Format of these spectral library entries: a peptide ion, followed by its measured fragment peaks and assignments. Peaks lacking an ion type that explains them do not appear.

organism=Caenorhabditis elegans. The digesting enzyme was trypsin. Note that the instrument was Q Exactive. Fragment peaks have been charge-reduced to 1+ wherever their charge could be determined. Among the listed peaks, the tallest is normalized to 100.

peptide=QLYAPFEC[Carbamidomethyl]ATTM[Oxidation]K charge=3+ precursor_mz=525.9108
147.112 100 y1 / 242.149 34 b2 / 388.187 57 b3-NH3 / 405.209 38 b3 / 458.239 77 b4-H2O / 476.248 77 b4 / 496.239 57 y4 / 567.276 41 y5 / 663.312 54 y6-CH4SO / 727.312 45 y6
Posterior probability: 99%